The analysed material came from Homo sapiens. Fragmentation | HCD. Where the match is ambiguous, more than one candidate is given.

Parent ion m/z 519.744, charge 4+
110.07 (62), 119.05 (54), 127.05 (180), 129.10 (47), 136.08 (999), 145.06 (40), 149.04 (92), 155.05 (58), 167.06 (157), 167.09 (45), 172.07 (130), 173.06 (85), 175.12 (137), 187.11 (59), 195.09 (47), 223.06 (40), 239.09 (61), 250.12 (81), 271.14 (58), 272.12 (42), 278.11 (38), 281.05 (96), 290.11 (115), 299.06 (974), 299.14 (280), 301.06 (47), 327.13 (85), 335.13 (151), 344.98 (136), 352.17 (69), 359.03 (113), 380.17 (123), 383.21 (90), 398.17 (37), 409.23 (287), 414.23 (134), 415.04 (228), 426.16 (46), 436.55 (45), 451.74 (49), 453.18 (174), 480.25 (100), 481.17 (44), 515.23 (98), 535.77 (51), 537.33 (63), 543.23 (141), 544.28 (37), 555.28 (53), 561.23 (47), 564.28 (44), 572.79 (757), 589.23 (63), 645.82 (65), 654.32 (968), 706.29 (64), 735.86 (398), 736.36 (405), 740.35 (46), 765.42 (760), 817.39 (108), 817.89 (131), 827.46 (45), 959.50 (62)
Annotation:
136.08	imm. Y
654.32	y11(2+)
765.42	y6
572.79	y10(2+)
736.36	y12(2+) isotope
735.86	y12(2+)
409.23	y3
299.14	int(YY-28)
335.13	int(GNY)
175.12	y1
817.89	y13(2+) isotope
172.07	int(GN)
380.17	int(GQGH)
817.39	y13(2+)
480.25	y8(2+)
383.21	y6(2+)
327.13	int(YY)
250.12	int(NY-28)
645.82	y11-17(2+)
537.33	y4
589.23	b5-17
110.07	imm. H
959.50	y8
535.77	y9-17(2+)
451.74	y7(2+)
195.09	int(GH)
426.16	b4-17
167.09	int(GH-28)
436.55	y11(3+)
564.28	y10-17(2+)
272.12	b2
278.11	int(NY)
544.28	y9(2+)
Best candidate: (+43.01)-DIGNYYYGQGHPMKPHR, 99%
Molecular formula: C92H130N28O26S | Intensity explained: 65% | Cleavages seen: 12 of 16 | Protein match: Histone deacetylase 2 (HDAC2, Q92769) | Position in protein: 19-35 | Neutral mass: 2074.947 Da